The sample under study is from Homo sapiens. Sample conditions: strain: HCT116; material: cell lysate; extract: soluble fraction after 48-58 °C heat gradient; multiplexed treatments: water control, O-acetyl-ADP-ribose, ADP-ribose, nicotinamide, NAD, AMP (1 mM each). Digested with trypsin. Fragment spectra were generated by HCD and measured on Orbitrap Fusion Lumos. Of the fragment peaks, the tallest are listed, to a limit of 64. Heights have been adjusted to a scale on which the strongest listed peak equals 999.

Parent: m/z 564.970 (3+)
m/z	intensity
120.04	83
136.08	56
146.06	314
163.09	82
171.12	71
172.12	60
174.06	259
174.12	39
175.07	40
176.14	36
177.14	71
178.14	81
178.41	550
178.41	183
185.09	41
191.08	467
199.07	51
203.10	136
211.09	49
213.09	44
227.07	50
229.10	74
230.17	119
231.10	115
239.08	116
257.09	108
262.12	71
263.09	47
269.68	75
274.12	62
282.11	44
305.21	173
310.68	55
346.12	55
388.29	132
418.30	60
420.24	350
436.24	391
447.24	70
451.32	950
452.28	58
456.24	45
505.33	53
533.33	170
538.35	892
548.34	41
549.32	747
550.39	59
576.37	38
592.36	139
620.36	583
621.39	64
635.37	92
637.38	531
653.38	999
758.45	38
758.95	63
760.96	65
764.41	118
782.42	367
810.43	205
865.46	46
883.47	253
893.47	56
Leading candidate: (tmtpro)-SVGSFEEDSK(tmtpro) (confidence 0.99)
Molecular formula: C61[13C]14H119N13[15N]4O26
From protein: E3 ubiquitin-protein ligase HECTD1 (HECTD1, Q9ULT8)
Residues: 2315-2324
Observed mass: 1691.888 Da
Cleavage: one end was not made by the enzyme
Explained peaks:
120.04	83	none
136.08	56	none
146.06	314	none
163.09	82	none
171.12	71	none
172.12	60	none
174.06	259	none
174.12	39	none
175.07	40	none
176.14	36	none
177.14	71	none
178.14	81	none
178.41	550	none
178.41	183	none
185.09	41	none
191.08	467	none
199.07	51	none
203.10	136	none
211.09	49	none
213.09	44	none
227.07	50	none
229.10	74	none
230.17	119	none
231.10	115	none
239.08	116	none
257.09	108	none
262.12	71	none
263.09	47	none
269.68	75	y2++
274.12	62	none
282.11	44	none
305.21	173	whole tag
310.68	55	none
346.12	55	none
388.29	132	none
418.30	60	none
420.24	350	none
436.24	391	none
447.24	70	none
451.32	950	y1
452.28	58	none
456.24	45	none
505.33	53	none
533.33	170	none
538.35	892	y2
548.34	41	b3
549.32	747	none
550.39	59	none
576.37	38	none
592.36	139	none
620.36	583	none
621.39	64	none
635.37	92	b4
637.38	531	none
653.38	999	y3
758.45	38	none
758.95	63	none
760.96	65	none
764.41	118	y4-H2O
782.42	367	none
810.43	205	none
865.46	46	none
883.47	253	none
893.47	56	b6-H2O